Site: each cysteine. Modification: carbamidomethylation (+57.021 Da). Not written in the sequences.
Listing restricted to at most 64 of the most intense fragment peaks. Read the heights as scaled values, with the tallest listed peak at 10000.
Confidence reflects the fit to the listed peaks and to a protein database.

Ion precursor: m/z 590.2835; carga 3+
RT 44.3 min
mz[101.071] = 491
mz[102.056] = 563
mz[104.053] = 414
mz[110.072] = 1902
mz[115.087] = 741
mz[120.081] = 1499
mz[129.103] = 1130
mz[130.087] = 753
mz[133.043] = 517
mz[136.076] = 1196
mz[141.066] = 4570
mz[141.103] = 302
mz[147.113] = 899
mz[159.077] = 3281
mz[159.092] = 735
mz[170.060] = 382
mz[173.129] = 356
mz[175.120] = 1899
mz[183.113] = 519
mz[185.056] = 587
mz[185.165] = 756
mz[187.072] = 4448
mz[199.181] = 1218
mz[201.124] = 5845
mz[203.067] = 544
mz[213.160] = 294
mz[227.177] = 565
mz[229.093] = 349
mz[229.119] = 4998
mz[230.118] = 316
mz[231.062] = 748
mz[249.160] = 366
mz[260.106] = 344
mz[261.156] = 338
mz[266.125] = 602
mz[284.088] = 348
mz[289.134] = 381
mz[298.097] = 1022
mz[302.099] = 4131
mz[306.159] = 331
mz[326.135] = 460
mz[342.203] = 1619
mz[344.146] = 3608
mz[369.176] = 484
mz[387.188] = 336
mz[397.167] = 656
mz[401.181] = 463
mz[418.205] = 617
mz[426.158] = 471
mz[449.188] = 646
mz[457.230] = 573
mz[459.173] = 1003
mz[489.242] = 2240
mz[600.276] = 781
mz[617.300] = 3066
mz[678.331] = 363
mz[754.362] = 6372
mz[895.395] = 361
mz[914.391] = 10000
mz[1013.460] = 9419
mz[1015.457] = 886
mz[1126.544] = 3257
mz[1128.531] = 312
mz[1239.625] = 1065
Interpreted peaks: y1 at 175.120; y3 at 418.205; y4 at 489.242; y5 at 617.300; y6 at 754.362; y7 at 914.391; y8 at 1013.460; y9 at 1126.544; y10 at 1239.625; b2 at 187.072; b3 at 302.099; y3-NH3 at 401.181; y5-NH3 at 600.276; y7-NH3++ at 449.188; b3-H2O at 284.088; a2 at 159.077; int(IV-CO) at 185.165; int(LI-CO) at 199.181; int(DL-CO) at 201.124; int(DD-CO) at 203.067; int(IV) at 213.160; int(LI) at 227.177; int(DL) at 229.119; int(DD) at 231.062; int(VC) at 260.106; int(HQ) at 266.125; int(CH) at 298.097; int(LDL) at 342.203; int(DDL) at 344.146; int(VCH) at 397.167; int(CHQ) at 426.158; int(DLDL) at 457.230; int(DDLD) at 459.173; imm(Q) at 101.071; imm(E) at 102.056; imm(H) at 110.072; imm(C(cam)) at 133.043
First choice: ADDLDLIVCHQANER
ID confidence: 99%
Modifications: only the fixed ones
Chemical formula: C72H117N23O27S
Mass error: +4.3 ppm
Matched intensity: 81%
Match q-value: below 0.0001
Protein: Beta-ketoacyl-[acyl-carrier-protein] synthase III (fabH, A0AA87NVR5)
Location: 235-249
Precursor neutral mass: 1767.829 Da
Stretches of unproven order: A1-D2, L4-D5, N13-E14

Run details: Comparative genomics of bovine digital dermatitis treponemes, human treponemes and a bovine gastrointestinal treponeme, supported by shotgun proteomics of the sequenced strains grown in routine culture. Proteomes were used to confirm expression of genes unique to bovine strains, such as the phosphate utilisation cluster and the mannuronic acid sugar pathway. Protein cleavage by trypsin. The instrument was Q Exactive.